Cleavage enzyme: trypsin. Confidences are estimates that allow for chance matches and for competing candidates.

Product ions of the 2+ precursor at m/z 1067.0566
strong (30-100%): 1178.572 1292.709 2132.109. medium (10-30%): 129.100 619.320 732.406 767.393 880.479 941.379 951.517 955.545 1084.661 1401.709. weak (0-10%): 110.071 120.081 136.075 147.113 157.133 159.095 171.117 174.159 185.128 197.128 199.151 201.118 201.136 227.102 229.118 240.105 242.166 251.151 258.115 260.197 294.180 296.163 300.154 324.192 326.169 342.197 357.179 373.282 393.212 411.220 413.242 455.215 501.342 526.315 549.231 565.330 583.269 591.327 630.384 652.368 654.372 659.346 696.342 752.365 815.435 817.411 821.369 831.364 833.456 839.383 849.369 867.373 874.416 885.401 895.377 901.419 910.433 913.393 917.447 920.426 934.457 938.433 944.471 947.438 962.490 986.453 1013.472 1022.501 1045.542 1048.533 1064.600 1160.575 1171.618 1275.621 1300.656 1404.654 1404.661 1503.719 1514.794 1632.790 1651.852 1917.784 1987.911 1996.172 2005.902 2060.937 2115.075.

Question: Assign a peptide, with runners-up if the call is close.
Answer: {"[-17.0265]-QLVSAHLTETDPEVEQIIK": "almost certain"}

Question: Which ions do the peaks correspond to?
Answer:
110.07  Imm-H
147.11  y1
197.13  a2
260.20  y2
324.19  b3
326.17  internal PEV
357.18  internal VEQ
373.28  y3
393.21  b4-H2O
411.22  b4
455.22  internal PEVE
501.34  y4
583.27  internal PEVEQ
591.33  a6
619.32  b6
630.38  y5
732.41  b7
752.37  b14^2+
815.44  b8-H2O
817.41  y14-H2O^2+
833.46  b8
944.47  b9-H2O
955.55  y8
962.49  b9
1045.54  b10-H2O
1160.58  b11-H2O
1171.62  y10
1178.57  b11
1275.62  b12
1300.66  y11
1401.71  y12
1404.66  b13
1503.72  b14
1514.79  y13
1632.79  b15
1651.85  y14

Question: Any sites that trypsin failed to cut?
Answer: None present.

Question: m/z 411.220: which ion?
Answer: The peak at m/z 411.220 comes from b4, that is, the first 4 residues (QLVS), charge 1+.

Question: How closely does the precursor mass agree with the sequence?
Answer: Expected m/z 1067.0573; deviation -0.7 ppm.